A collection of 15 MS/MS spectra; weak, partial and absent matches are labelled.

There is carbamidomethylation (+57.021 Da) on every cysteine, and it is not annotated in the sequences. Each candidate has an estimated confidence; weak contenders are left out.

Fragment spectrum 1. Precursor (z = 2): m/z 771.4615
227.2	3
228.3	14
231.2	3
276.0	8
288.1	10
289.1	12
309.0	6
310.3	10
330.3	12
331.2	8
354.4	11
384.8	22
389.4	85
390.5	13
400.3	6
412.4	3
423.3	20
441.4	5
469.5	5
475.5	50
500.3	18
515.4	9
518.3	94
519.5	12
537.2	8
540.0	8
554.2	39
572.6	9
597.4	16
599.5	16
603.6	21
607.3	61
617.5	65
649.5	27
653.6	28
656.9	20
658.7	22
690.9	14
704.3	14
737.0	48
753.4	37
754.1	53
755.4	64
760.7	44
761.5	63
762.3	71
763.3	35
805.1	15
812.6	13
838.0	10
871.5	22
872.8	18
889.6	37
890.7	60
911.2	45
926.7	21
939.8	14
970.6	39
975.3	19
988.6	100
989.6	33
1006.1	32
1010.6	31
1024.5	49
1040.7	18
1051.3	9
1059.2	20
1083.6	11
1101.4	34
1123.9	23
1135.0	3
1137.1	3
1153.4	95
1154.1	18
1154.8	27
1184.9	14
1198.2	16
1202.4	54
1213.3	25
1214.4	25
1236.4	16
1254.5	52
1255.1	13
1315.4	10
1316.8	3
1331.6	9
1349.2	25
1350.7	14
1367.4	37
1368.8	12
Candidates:
#1 ILITIVEE(me)VETLR (probable, 85%)
Mods: methylation on E8; Source protein: Plectin (PLEC, Q15149); Protein's organism: Homo sapiens; Order taken from the database: V6-V9, L12-R13
Peak annotations: 227.2 -> b2, 288.1 -> y2, 423.3 -> b4-18, 441.4 -> b4, 518.3 -> y4, 537.2 -> b5-17, 554.2 -> b5, 762.3 -> precursor-18^2+, 988.6 -> y8, 989.6 -> y8 iso1, 1024.5 -> b9, 1101.4 -> y9, 1153.4 -> b10, 1202.4 -> y10, 1236.4 -> b11-18, 1254.5 -> b11, 1315.4 -> y11

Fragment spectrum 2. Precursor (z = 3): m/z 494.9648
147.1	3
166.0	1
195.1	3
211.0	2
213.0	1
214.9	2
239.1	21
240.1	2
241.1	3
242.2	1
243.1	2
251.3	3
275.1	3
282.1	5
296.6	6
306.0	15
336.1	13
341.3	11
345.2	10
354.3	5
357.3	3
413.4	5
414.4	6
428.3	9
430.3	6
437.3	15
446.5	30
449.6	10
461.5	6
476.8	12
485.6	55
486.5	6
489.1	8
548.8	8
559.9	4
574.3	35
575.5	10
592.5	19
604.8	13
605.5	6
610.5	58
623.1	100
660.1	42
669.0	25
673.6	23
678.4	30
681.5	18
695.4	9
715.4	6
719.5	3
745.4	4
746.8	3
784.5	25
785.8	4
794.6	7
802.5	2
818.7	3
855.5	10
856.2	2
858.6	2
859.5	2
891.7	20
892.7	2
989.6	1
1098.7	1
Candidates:
#1 HTPE(me)LPLAPRPLK (probable, 90%)
Mods: methylation on E4; Source protein: Nuclear receptor corepressor 2 (NCOR2, Q9Y618); Protein's organism: Homo sapiens; Order taken from the database: E4-L5, P11-L12
Peak annotations: 147.1 -> y1, 239.1 -> b2, 306.0 -> y5^2+, 336.1 -> b3, 341.3 -> y6^2+, 345.2 -> b6^2+, 357.3 -> y3, 428.3 -> b8-18^2+, 437.3 -> b8^2+, 446.5 -> y8^2+ or b12^3+, 449.6 -> y12^3+, 476.8 -> b9-18^2+, 485.6 -> b9^2+, 489.1 -> precursor-18^3+, 574.3 -> y10^2+ or b5-18, 592.5 -> b5 or y5-18, 610.5 -> y5, 623.1 -> y11^2+, 660.1 -> b12-18^2+, 669.0 -> b12^2+, 673.6 -> y12^2+, 681.5 -> y6, 784.5 -> b7-18, 794.6 -> y7, 802.5 -> b7, 855.5 -> b8-18, 891.7 -> y8, 892.7 -> y8 iso1

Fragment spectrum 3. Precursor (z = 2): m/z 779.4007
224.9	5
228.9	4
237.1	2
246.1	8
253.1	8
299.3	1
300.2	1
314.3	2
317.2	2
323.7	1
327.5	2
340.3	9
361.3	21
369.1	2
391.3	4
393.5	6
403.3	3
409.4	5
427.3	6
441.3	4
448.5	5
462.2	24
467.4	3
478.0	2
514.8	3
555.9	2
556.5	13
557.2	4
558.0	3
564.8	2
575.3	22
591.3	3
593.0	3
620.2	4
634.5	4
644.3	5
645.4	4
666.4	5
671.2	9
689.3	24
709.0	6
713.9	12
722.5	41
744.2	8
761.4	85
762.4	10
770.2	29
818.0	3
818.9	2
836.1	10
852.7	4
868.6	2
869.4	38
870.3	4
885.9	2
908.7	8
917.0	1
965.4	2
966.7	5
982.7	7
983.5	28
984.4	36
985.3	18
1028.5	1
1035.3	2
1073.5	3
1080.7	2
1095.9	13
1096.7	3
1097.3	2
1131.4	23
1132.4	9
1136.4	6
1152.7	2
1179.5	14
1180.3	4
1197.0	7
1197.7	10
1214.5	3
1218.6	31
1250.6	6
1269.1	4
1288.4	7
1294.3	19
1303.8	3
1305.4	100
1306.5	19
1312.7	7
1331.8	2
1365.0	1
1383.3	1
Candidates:
#1 (+26)-LLSSFDFFLTDAR (probable, 85%)
Mods: an acetaldehyde adduct on the N-terminus; Source protein: Ribosomal L1 domain-containing protein 1 (RSL1D1, O76021); Protein's organism: Homo sapiens; Order taken from the database: L1-L2, A12-R13
Peak annotations: 246.1 -> y2, 253.1 -> b2, 340.3 -> b3, 361.3 -> y3, 409.4 -> b4-18, 427.3 -> b4, 462.2 -> y4, 556.5 -> b5-18, 575.3 -> y5, 671.2 -> b6-18, 689.3 -> b6, 722.5 -> y6, 770.2 -> precursor-18^2+, 869.4 -> y7, 870.3 -> y7 iso1, 965.4 -> b8-18, 983.5 -> b8, 984.4 -> y8, 985.3 -> y8 iso1, 1131.4 -> y9, 1132.4 -> y9 iso1, 1179.5 -> b10-18, 1180.3 -> b10-18 iso1, 1197.7 -> b10, 1218.6 -> y10, 1305.4 -> y11, 1306.5 -> y11 iso1, 1312.7 -> b11

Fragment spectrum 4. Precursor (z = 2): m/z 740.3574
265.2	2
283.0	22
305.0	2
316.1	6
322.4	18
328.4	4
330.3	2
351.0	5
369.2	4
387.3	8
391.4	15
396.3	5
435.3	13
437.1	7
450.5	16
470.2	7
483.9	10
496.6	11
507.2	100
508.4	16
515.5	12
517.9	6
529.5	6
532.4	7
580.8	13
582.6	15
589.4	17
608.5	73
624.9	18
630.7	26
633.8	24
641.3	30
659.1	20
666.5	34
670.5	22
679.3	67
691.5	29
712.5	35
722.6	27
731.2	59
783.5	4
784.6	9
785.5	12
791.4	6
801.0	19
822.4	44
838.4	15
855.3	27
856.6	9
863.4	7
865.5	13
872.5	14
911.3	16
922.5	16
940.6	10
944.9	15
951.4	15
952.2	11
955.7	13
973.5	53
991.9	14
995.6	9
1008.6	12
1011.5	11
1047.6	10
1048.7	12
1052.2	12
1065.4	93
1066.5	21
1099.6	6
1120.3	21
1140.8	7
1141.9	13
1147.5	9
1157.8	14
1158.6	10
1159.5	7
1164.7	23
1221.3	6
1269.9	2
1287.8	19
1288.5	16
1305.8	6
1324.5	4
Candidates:
#1 SDLVNEE(me)ATGQFR (probable, 90%)
Mods: methylation on E7; Source protein: Cell adhesion molecule CEACAM5 (CEACAM5, P06731); Protein's organism: Homo sapiens; Order taken from the database: S1-L3
Peak annotations: 305.0 -> y2-17, 316.1 -> b3, 322.4 -> y2, 387.3 -> a4, 450.5 -> y3, 507.2 -> y4, 508.4 -> y4 iso1, 529.5 -> b5, 608.5 -> y5, 641.3 -> b6-17, 679.3 -> y6, 731.2 -> precursor-18^2+, 783.5 -> b7-18, 822.4 -> y7, 855.3 -> b8-17, 872.5 -> b8, 951.4 -> y8, 952.2 -> y8 iso1, 973.5 -> b9, 1047.6 -> y9-18, 1065.4 -> y9, 1066.5 -> y9 iso1, 1147.5 -> y10-17, 1164.7 -> y10, 1288.5 -> b12-17, 1305.8 -> b12

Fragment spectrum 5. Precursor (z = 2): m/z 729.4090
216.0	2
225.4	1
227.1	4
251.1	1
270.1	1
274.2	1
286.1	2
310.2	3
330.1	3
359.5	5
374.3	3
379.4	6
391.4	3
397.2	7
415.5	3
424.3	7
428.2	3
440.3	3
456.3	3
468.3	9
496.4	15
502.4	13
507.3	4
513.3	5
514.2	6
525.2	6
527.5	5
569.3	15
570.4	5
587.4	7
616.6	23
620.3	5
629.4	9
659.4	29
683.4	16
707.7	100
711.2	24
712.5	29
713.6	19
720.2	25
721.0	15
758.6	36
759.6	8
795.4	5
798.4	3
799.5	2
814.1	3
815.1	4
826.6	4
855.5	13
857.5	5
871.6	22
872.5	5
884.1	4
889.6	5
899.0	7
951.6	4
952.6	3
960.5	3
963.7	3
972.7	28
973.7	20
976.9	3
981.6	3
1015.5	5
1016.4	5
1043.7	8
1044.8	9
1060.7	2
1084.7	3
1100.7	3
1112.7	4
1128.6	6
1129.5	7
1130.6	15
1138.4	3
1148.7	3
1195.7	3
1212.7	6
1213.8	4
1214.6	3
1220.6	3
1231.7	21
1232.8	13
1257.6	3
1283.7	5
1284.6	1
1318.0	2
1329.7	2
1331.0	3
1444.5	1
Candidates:
#1 (+26)-TVTSATIVYHLAR (probable, 85%)
Mods: an acetaldehyde adduct on the N-terminus; Source protein: Regulator of nonsense transcripts 1 (UPF1, Q92900); Protein's organism: Homo sapiens; Order taken from the database: H10-L11
Peak annotations: 310.2 -> b3-18, 397.2 -> b4-18, 468.3 -> b5-18, 496.4 -> y4, 569.3 -> b6-18, 570.4 -> b6-18 iso1, 587.4 -> b6, 616.6 -> y11^2+, 659.4 -> y5, 683.4 -> b7-17, 758.6 -> y6, 759.6 -> y6 iso1, 871.6 -> y7, 872.5 -> y7 iso1, 972.7 -> y8, 973.7 -> y8 iso1, 1043.7 -> y9, 1112.7 -> y10-18, 1130.6 -> y10, 1212.7 -> b11, 1231.7 -> y11, 1232.8 -> y11 iso1, 1283.7 -> b12, 1284.6 -> b12 iso1, 1331.0 -> y12

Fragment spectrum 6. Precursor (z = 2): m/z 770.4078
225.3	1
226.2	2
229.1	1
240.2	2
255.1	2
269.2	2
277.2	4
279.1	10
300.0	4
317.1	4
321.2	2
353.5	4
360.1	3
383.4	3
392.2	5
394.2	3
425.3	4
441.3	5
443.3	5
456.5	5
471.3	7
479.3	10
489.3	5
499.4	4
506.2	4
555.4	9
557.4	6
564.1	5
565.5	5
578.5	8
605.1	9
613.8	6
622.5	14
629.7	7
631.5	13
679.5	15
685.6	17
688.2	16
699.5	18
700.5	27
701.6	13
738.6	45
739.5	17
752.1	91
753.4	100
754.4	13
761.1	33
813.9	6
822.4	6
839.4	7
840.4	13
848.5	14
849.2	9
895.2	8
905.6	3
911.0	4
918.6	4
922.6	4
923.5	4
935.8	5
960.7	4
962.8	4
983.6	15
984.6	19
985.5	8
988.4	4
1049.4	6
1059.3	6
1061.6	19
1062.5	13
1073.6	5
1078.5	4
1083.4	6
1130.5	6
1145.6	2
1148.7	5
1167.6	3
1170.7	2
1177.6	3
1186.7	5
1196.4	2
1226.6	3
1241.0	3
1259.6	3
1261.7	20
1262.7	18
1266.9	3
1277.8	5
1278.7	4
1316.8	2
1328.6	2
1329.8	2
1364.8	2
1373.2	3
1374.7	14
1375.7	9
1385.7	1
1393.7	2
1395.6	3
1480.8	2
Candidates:
#1 STGKPTLYNVSLIM(ox) (confident, 99%)
Mods: oxidation on M14; Order taken from the database: S1-P5, T6-Y8, N9-V10
Peak annotations: 279.1 -> y2, 392.2 -> y3, 443.3 -> a5, 471.3 -> b5, 479.3 -> y4, 555.4 -> b6-17, 631.5 -> b12^2+, 761.1 -> precursor-18^2+, 848.5 -> b8, 1061.6 -> b10, 1062.5 -> b10 iso1, 1261.7 -> b12, 1262.7 -> b12 iso1, 1277.8 -> y11-17, 1278.7 -> y11-17 iso1, 1374.7 -> b13, 1375.7 -> b13 iso1

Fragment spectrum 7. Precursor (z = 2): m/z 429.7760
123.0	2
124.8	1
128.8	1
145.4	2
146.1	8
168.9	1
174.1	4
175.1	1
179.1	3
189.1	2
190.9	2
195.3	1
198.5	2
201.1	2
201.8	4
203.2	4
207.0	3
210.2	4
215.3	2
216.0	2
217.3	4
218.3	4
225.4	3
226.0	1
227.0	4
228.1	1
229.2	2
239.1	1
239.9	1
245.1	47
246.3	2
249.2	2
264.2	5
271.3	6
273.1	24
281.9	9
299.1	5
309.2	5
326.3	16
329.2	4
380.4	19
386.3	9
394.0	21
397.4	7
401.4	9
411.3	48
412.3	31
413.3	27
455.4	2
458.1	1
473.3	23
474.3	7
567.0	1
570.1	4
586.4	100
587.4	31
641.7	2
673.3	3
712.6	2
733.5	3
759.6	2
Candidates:
#1 (+26)-VFLALAAK (likely, 80%)
Peak annotations: 201.8 -> y4^2+, 218.3 -> y2, 245.1 -> a2, 273.1 -> b2, 386.3 -> b3, 473.3 -> y5, 474.3 -> y5 iso1, 586.4 -> y6, 587.4 -> y6 iso1, 733.5 -> y7

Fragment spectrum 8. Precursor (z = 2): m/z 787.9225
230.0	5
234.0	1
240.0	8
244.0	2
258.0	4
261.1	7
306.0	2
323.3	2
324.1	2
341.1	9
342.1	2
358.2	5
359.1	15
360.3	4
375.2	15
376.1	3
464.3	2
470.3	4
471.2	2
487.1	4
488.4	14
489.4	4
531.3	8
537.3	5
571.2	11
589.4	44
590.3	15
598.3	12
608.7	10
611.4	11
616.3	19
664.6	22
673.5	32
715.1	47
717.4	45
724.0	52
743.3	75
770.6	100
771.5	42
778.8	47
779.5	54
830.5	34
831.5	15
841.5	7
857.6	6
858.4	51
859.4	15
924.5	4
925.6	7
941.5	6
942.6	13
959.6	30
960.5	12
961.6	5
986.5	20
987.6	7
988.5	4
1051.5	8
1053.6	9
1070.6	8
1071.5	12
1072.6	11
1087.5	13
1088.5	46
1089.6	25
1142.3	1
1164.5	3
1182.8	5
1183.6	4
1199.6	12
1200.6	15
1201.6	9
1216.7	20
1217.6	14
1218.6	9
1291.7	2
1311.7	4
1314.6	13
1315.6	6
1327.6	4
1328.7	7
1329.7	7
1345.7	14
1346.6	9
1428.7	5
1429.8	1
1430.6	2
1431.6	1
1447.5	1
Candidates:
#1 TQEKEQ(deam)IKTLNNK (probable, 90%)
Mods: deamidation on Q6; Source protein: Keratin, type II cytoskeletal 8 (KRT8, P05787); Protein's organism: Homo sapiens; Order taken from the database: T1-Q2
Peak annotations: 230.0 -> b2, 261.1 -> y2, 341.1 -> b3-18, 358.2 -> y3-17, 359.1 -> b3, 360.3 -> b3 iso1, 375.2 -> y3, 376.1 -> y3 iso1, 487.1 -> b4, 488.4 -> y4, 489.4 -> y4 iso1, 571.2 -> y5-18, 589.4 -> y5, 590.3 -> y5 iso1, 598.3 -> b5-18, 616.3 -> b5, 673.5 -> y11^2+, 715.1 -> b12^2+, 717.4 -> y6, 778.8 -> precursor-18^2+, 830.5 -> y7, 831.5 -> y7 iso1, 841.5 -> b7-17, 858.4 -> b7, 859.4 -> b7 iso1, 941.5 -> y8-18, 942.6 -> y8-17, 959.6 -> y8, 960.5 -> y8 iso1, 986.5 -> b8, 987.6 -> b8 iso1, 1070.6 -> y9-18 or b9-17, 1071.5 -> y9-17, 1087.5 -> b9, 1088.5 -> y9, 1089.6 -> y9 iso1, 1182.8 -> b10-18, 1199.6 -> y10-17, 1200.6 -> b10, 1201.6 -> b10 iso1, 1216.7 -> y10, 1217.6 -> y10 iso1, 1314.6 -> b11, 1315.6 -> b11 iso1, 1328.7 -> y11-17, 1329.7 -> y11-17 iso1, 1345.7 -> y11, 1346.6 -> y11 iso1, 1428.7 -> b12, 1429.8 -> b12 iso1

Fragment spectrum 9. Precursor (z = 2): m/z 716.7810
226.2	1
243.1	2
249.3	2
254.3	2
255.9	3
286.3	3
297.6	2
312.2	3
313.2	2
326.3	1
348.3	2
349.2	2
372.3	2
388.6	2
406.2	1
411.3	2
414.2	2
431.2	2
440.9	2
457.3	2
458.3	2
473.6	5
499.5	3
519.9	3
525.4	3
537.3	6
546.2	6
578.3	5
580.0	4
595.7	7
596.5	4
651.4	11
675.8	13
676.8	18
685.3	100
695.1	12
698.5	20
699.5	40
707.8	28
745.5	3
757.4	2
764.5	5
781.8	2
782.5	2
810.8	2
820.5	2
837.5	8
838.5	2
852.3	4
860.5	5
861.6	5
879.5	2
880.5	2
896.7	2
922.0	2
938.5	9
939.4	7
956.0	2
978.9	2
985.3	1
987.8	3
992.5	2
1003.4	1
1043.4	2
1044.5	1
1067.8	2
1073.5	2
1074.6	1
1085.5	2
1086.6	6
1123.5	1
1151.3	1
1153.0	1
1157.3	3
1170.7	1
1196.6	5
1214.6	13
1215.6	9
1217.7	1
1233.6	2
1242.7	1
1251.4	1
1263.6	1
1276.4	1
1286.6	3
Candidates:
#1 AMEM(diox)TWNNM(ox)EK (possible, 50%)
#2 AM(diox)EMTWNNM(ox)EK (possible, 40%)
Too few site-determining ions to place the modification firmly.
Source protein: Nucleolar transcription factor 1 (UBTF, P17480); Protein's organism: Homo sapiens
Peak annotations (top candidate): 537.3 -> y4, 578.3 -> b5-18, 651.4 -> y5, 707.8 -> precursor-18^2+, 764.5 -> b6-18, 782.5 -> b6, 820.5 -> y6-17, 837.5 -> y6, 838.5 -> y6 iso1, 879.5 -> b7-17, 938.5 -> y7, 1286.6 -> b10

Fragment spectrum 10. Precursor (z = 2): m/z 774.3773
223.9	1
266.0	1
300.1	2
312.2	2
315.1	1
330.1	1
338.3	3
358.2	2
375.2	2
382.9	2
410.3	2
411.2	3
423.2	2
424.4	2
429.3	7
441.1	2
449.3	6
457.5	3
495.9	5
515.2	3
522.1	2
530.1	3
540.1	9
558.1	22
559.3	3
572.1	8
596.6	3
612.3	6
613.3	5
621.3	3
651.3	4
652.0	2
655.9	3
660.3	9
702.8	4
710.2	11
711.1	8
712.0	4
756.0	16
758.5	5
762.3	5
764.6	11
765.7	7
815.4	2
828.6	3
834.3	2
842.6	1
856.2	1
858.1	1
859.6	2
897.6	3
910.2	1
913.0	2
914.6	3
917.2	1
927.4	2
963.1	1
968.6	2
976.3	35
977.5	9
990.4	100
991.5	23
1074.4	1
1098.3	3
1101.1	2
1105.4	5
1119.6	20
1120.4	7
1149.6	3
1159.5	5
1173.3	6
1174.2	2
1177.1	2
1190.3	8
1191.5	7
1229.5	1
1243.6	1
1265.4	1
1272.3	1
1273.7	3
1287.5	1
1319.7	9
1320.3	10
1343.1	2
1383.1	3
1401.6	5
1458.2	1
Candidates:
#1 VEEAEPEE(me)FVVEK (likely, 80%)
#2 VEEAEPE(me)EFVVEK (unlikely, 10%)
Too few site-determining ions to place the modification firmly.
Source protein: Chromobox protein homolog 3 (CBX3, Q13185); Protein's organism: Homo sapiens
Peak annotations (top candidate): 411.2 -> b4-18, 429.3 -> b4, 495.9 -> y8^2+, 530.1 -> a5, 540.1 -> b5-18, 558.1 -> b5, 559.3 -> b5 iso1, 621.3 -> y5, 660.3 -> y11^2+, 927.4 -> b8, 990.4 -> y8, 991.5 -> y8 iso1, 1119.6 -> y9, 1120.4 -> y9 iso1, 1190.3 -> y10, 1191.5 -> y10 iso1, 1319.7 -> y11, 1401.6 -> b12

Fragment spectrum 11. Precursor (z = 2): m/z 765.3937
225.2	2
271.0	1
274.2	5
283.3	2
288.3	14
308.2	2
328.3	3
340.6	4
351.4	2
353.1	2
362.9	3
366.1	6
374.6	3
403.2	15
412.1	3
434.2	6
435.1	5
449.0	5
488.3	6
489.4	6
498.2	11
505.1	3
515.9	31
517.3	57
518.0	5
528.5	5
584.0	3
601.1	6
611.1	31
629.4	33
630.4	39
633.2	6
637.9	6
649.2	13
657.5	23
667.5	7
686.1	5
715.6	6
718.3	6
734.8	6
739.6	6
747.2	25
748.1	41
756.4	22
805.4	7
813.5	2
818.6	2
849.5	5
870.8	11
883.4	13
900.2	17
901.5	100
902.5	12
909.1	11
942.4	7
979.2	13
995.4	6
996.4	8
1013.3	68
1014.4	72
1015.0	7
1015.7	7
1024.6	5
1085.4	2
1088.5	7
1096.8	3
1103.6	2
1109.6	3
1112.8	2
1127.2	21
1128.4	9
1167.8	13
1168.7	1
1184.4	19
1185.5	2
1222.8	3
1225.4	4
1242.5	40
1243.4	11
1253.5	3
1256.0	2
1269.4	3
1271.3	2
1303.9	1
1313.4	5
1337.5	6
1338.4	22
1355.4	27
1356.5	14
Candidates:
#1 DTEGLIQE(me)INDLR (probable, 90%)
Mods: methylation on E8; Source protein: Liprin-beta-1 (PPFIBP1, Q86W92); Protein's organism: Homo sapiens; Order taken from the database: D1-T2, G4-L5, Q7-E8
Peak annotations: 271.0 -> y2-17, 288.3 -> y2, 403.2 -> y3, 498.2 -> b5-18, 515.9 -> b5, 517.3 -> y4, 601.1 -> a6, 611.1 -> b6-18, 629.4 -> b6, 630.4 -> y5, 657.5 -> y11^2+, 756.4 -> precursor-18^2+, 883.4 -> b8-17 or y7-18, 900.2 -> b8, 901.5 -> y7, 902.5 -> y7 iso1, 995.4 -> b9-18, 996.4 -> y8-18 or b9-17, 1013.3 -> b9, 1014.4 -> y8, 1127.2 -> b10 or y9, 1184.4 -> y10, 1185.5 -> y10 iso1, 1225.4 -> b11-17, 1242.5 -> b11, 1243.4 -> b11 iso1, 1313.4 -> y11, 1337.5 -> b12-18, 1338.4 -> b12-17, 1355.4 -> b12, 1356.5 -> b12 iso1

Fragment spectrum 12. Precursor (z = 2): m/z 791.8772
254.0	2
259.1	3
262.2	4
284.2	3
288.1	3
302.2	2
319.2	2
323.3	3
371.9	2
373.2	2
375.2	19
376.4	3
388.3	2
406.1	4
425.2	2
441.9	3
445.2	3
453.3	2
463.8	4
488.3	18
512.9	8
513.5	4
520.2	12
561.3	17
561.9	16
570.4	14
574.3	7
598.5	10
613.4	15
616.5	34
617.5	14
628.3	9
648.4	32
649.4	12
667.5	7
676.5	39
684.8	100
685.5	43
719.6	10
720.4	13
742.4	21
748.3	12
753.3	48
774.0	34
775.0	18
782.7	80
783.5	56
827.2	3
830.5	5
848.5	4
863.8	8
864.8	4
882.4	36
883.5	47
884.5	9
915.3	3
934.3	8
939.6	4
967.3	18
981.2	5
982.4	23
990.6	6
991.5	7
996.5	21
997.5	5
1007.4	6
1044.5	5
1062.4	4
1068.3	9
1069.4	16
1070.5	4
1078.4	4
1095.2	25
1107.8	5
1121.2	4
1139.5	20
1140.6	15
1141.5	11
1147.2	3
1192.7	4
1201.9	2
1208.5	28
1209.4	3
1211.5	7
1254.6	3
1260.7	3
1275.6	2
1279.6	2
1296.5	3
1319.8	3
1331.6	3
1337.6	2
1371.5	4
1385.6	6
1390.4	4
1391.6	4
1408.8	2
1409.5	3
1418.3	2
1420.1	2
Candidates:
#1 VDNDE(me)NEHQLSLR (probable, 90%)
Mods: methylation on E5; Source protein: Nucleophosmin (NPM1, P06748); Protein's organism: Homo sapiens; Order taken from the database: L12-R13
Peak annotations: 288.1 -> y2, 375.2 -> y3, 488.3 -> y4, 561.3 -> y9-18^2+, 570.4 -> y9^2+, 616.5 -> y5, 617.5 -> y5 iso1, 628.3 -> y10^2+, 648.4 -> b11^2+, 684.8 -> y11^2+, 742.4 -> y12^2+, 753.3 -> y6, 782.7 -> precursor-18^2+, 882.4 -> y7, 967.3 -> b8, 996.5 -> y8, 997.5 -> y8 iso1, 1078.4 -> b9-17, 1095.2 -> b9, 1139.5 -> y9, 1140.6 -> y9 iso1, 1208.5 -> b10, 1209.4 -> b10 iso1, 1254.6 -> y10, 1391.6 -> b12-17

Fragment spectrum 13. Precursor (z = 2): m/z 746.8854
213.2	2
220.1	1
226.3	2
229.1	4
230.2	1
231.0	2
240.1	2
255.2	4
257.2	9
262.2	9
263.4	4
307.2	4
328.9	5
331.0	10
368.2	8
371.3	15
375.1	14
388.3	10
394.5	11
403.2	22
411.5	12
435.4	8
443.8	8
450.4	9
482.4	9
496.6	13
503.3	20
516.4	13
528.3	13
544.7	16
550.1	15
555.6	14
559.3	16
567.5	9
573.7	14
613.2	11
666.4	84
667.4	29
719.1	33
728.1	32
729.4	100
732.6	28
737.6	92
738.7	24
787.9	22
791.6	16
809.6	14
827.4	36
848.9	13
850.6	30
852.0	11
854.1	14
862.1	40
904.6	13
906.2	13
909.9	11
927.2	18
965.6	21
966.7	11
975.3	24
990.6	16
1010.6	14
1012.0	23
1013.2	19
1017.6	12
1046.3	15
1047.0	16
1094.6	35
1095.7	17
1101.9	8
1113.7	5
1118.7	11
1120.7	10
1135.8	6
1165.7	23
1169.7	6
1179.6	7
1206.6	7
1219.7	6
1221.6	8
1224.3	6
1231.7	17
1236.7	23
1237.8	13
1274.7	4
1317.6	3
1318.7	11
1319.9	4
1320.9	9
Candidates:
#1 LE(me)AAEDIAYQLSR (probable, 90%)
Mods: methylation on E2; Source protein: Prohibitin 1 (PHB1, P35232); Protein's organism: Homo sapiens; Order taken from the database: L1-E2
Peak annotations: 257.2 -> b2, 262.2 -> y2, 371.3 -> a4, 503.3 -> y4, 528.3 -> b5, 666.4 -> y5, 667.4 -> y5 iso1, 737.6 -> y6, 738.7 -> y6 iso1, 827.4 -> b8, 850.6 -> y7, 965.6 -> y8, 966.7 -> y8 iso1, 990.6 -> b9, 1094.6 -> y9, 1095.7 -> y9 iso1, 1118.7 -> b10, 1165.7 -> y10, 1219.7 -> y11-17, 1231.7 -> b11, 1236.7 -> y11, 1237.8 -> y11 iso1, 1318.7 -> b12

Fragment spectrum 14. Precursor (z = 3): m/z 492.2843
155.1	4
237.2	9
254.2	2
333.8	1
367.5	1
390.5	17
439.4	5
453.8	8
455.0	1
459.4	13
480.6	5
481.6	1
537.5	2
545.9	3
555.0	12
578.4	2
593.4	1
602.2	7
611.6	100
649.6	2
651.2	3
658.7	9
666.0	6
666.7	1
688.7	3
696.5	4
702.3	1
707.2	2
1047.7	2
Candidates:
#1 (+26)-VKLEAEIATYRR (likely, 80%)
Peak annotations: 237.2 -> b2-17, 367.5 -> b3, 390.5 -> y6^2+, 545.9 -> y9-18^2+, 555.0 -> y9^2+, 578.4 -> y4-17, 611.6 -> y10^2+, 651.2 -> b11^2+, 696.5 -> b6

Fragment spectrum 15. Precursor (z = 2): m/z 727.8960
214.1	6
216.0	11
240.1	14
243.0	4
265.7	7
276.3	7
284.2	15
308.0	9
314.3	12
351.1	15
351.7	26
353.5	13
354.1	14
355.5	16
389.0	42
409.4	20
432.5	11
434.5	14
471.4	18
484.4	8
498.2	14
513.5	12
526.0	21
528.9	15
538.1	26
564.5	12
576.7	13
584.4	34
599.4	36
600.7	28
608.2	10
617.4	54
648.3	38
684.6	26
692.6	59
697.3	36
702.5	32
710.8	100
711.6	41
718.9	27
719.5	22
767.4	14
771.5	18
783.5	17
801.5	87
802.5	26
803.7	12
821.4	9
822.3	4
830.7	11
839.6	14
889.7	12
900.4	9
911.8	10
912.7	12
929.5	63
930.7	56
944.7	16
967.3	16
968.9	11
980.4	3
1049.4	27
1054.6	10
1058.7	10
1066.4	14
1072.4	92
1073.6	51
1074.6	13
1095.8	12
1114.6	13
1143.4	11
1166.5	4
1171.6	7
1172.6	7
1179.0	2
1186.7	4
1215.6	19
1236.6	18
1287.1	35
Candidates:
#1 APDVE(me)QAIEVLTR (probable, 90%)
Mods: methylation on E5; Source protein: Homeobox protein cut-like 1 (CUX1, P39880); Protein's organism: Homo sapiens; Order taken from the database: P2-D3, A7-I8, T12-R13
Peak annotations: 276.3 -> y2, 284.2 -> b3, 389.0 -> y3, 498.2 -> a5, 526.0 -> b5, 617.4 -> y5, 692.6 -> y12^2+, 718.9 -> precursor-18^2+, 783.5 -> y7-18, 801.5 -> y7, 802.5 -> y7 iso1, 821.4 -> b8-17, 822.3 -> b8-17 iso1, 929.5 -> y8, 967.3 -> b9, 1049.4 -> b10-17, 1054.6 -> y9-18, 1066.4 -> b10, 1072.4 -> y9, 1073.6 -> y9 iso1, 1171.6 -> y10

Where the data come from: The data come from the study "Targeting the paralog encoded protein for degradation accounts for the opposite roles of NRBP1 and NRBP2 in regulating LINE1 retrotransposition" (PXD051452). The sample under study is from Homo sapiens. The study asks how the paralogous pseudokinases NRBP1 and NRBP2 regulate LINE1 retrotransposition. Endogenous NRBP1/2 was immunoprecipitated from MCF-7 cells with an antibody recognising both proteins and compared with a normal rabbit IgG control, in three replicates, to define the interactome. enzyme=trypsin. Low-resolution MS/MS; allow 0.5 m/z on fragment masses.